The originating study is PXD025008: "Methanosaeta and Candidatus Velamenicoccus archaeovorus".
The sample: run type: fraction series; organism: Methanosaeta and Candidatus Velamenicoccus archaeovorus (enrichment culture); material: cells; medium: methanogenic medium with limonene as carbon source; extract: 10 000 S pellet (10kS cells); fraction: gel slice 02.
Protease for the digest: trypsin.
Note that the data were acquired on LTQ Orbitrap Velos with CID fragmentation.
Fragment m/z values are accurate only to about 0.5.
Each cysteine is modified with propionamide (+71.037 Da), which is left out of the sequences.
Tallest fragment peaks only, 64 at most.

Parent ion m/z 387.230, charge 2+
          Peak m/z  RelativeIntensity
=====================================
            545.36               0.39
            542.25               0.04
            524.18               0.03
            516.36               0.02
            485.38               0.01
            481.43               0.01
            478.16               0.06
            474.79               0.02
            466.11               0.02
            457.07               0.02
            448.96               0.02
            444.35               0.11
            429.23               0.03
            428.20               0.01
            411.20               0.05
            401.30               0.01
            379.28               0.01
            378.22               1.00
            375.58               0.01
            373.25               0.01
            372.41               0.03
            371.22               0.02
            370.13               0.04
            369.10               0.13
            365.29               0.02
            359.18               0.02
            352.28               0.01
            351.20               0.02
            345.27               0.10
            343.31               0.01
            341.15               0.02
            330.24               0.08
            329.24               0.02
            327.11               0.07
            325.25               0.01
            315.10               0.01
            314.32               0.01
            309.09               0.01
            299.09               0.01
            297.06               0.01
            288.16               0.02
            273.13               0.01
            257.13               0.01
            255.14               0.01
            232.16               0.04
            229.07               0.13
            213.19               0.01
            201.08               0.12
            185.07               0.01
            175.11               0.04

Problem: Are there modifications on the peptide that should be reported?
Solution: No.

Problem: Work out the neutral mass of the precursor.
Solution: 772.445 Da, found by subtracting 1.00728 from the m/z and multiplying the difference by 2.

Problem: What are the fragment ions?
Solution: 175.11 [y1] | 232.16 [y2] | 345.27 [y3] | 444.35 [y4] | 545.36 [y5] | 229.07 [b2] | 330.24 [b3] | 429.23 [b4] | 542.25 [b5] | 411.20 [b4-H2O] | 201.08 [a2] | 378.22 [precursor-H2O(2+)]

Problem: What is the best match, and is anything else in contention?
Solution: DLTVLGR
Estimated confidence: very high, 99%

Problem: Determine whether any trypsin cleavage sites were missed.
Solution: Zero missed sites.

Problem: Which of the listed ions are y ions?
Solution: y1, y2, y3, y4 and y5.

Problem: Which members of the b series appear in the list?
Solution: b2, b3, b4 and b5.